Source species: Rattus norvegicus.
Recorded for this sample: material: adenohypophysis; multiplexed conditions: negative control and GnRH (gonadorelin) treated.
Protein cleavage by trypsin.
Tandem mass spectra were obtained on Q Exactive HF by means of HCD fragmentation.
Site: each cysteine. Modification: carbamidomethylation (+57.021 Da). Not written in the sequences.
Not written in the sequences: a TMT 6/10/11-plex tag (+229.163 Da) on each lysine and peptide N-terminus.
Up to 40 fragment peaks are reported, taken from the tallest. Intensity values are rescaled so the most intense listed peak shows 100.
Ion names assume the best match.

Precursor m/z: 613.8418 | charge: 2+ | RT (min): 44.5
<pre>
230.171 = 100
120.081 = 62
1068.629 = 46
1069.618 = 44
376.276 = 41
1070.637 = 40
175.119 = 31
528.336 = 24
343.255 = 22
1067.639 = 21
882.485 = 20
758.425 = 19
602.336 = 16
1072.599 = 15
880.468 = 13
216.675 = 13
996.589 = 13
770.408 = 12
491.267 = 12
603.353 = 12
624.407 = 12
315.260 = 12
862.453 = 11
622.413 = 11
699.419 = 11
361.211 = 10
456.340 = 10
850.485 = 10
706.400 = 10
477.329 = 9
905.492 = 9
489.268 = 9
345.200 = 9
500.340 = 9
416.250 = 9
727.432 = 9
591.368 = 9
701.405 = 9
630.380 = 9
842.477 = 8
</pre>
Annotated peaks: 120.081 [F immonium], 175.119 [y1+], 230.171 [whole tag], 345.200 [b1+], 602.336 [b4+], 701.405 [b5+], 758.425 [b6+], 882.485 [y8+], 905.492 [b7+]
Proposed peptides:
  DASVVGFFR (firm, 99%)
Formula: C54[13C]4H88N13[15N]O15
Cleavages seen: 6 of 8
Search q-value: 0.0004
Protein: Protein disulfide-isomerase A3 (Pdia3, P11598)
Position in protein: 153-161
Species: Rattus norvegicus
Order taken from the database: A2-V4